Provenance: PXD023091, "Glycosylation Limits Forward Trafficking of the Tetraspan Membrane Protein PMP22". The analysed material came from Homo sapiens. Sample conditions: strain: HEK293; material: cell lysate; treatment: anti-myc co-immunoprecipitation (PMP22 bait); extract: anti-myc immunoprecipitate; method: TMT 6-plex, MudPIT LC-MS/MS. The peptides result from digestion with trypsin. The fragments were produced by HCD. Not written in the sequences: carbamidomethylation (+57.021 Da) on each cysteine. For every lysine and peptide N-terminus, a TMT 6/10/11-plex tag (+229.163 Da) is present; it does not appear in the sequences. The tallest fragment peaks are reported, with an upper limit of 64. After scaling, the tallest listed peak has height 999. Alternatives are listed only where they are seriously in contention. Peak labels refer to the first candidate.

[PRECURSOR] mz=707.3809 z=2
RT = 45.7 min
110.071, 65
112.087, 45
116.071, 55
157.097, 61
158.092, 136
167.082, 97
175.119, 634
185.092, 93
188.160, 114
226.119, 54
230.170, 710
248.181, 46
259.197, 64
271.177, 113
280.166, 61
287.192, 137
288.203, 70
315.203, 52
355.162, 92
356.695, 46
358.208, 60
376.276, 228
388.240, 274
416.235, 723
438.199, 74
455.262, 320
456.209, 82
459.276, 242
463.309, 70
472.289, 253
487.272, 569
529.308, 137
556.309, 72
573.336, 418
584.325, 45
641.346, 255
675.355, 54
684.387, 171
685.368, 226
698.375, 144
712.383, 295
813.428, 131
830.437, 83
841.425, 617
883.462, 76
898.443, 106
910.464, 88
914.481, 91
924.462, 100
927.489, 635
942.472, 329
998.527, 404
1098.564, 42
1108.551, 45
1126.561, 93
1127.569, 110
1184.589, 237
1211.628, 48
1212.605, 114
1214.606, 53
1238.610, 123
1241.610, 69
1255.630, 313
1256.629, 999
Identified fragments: 112.087 [imm. R-17], 157.097 [internal PS-28], 158.092 [y1-17], 167.082 [internal PS-18], 175.119 [y1], 185.092 [internal PS], 226.119 [internal APG], 230.170 [tag ion], 259.197 [a1], 271.177 [y2-17], 287.192 [b1], 288.203 [y2], 355.162 [internal EAPG], 358.208 [y3-17], 388.240 [a2], 416.235 [b2], 455.262 [y4-17], 456.209 [internal PGAET], 459.276 [a3], 472.289 [y4], 487.272 [b3], 556.309 [y5-17], 573.336 [y5], 584.325 [b4], 641.346 [b5], 684.387 [a6], 698.375 [precursor-18^2], 712.383 [b6], 813.428 [a7], 830.437 [y8], 841.425 [b7], 910.464 [y9-17], 914.481 [a8], 924.462 [b8-18], 927.489 [y9], 942.472 [b8], 998.527 [y10], 1098.564 [a10], 1108.551 [b10-18], 1126.561 [b10], 1127.569 [y11]
Best candidate: GEAPGAETPSLR
Chance of being right: 99%
Modified residues: only the fixed ones
Elemental formula: C57[13C]4H101N16[15N]O21
Bonds covered: 10 of 11
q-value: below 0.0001
Species: Homo sapiens
Measured neutral mass: 1412.747 Da
Residues the ladder does not order: P9-S10